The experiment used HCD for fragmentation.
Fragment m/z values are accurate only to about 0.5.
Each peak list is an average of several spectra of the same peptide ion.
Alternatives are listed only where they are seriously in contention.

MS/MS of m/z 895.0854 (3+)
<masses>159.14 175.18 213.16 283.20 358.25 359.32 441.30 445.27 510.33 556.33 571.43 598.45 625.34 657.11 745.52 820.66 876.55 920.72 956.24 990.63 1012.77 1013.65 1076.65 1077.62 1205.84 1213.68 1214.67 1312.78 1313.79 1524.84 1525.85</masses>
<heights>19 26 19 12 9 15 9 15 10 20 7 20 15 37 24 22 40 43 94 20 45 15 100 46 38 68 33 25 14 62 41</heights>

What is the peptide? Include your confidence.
{"SWGNQSLAEADPDVHSLMEQELAR": "almost certain"}

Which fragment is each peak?
175.18 (y1) | 359.32 (y3) | 745.52 (y6) | 876.55 (y7) | 1076.65 (y9) | 1213.68 (y10) | 1312.78 (y11) | 657.11 (y11 2+) | 1524.84 (y13) | 820.66 (y14 2+) | 920.72 (y16 2+) | 956.24 (y17 2+) | 1012.77 (y18 2+) | 1205.84 (y22 2+) | 445.27 (b4) | 598.45 (y5-H2O) | 556.33 (b5-NH3) | 159.14 (W immonium) | 1077.62 (y9 iso1) | 1214.67 (y10 iso1) | 1313.79 (y11 iso1) | 1525.85 (y13 iso1)

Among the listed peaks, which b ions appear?
b4.

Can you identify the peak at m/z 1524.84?
m/z 1524.84 corresponds to y13, i.e. the last 13 residues (PDVHSLMEQELAR), charge 1+.

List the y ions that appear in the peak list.
y1, y3, y6, y7, y9, y10, y11, y13, y14, y16, y17, y18 and y22.